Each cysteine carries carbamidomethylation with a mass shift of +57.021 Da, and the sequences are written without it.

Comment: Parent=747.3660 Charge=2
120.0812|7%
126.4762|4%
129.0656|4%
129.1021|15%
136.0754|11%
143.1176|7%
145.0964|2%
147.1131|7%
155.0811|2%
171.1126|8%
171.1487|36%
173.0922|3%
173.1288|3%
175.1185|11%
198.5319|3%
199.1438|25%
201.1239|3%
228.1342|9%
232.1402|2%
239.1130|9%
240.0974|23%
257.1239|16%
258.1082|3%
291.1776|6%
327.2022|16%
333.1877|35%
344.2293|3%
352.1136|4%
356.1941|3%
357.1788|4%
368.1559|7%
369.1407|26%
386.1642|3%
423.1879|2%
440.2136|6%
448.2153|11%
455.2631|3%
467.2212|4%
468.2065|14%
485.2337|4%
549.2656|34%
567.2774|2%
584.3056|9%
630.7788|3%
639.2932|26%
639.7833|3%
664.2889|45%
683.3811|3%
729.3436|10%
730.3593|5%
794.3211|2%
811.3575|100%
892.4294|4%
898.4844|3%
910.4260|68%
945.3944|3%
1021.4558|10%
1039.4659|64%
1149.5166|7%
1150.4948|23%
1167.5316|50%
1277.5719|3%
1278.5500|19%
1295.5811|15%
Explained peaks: 175.1185 [y1], 232.1402 [y2], 333.1877 [y3], 448.2153 [y4], 549.2656 [y5], 664.2889 [y6], 811.3575 [y7], 910.4260 [y8], 1039.4659 [y9], 1167.5316 [y10], 1295.5811 [y11], 199.1438 [b2], 327.2022 [b3], 455.2631 [b4], 584.3056 [b5], 1021.4558 [y9-H2O], 1149.5166 [y10-H2O], 1150.4948 [y10-NH3], 1277.5719 [y11-H2O], 1278.5500 [y11-NH3], 639.2932 [y11-H2O²⁺], 639.7833 [y11-NH3²⁺], 567.2774 [b5-NH3], 171.1487 [a2], 228.1342 [internal VQ], 240.0974 [internal QE-H2O], 257.1239 [internal QQ], 258.1082 [internal QE], 356.1941 [internal VQQ], 357.1788 [internal QEV], 368.1559 [internal QQE-H2O], 386.1642 [internal QQE], 485.2337 [internal VQQE], 120.0812 [imm. F]
Candidate: VVQQEVFDTDTGR
Confidence: 0.99
Elemental formula: C63H100N18O24
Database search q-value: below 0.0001
Source protein: N-acetyltransferase domain-containing protein (SMACR_08179, A0A8S8ZNY6)
Protein positions: 82-94
Taxon: Sordaria macrospora

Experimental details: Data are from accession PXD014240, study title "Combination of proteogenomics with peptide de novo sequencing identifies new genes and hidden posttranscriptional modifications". The sample under study is from Sordaria macrospora. Sample details: strain: R19027 (wild type); genotype: wild type; genome: PRJNA391581; material: mycelium; time: 7 days; medium: BMM liquid medium; method: trypsin digestion, pH 8. Proteolysis was carried out with trypsin.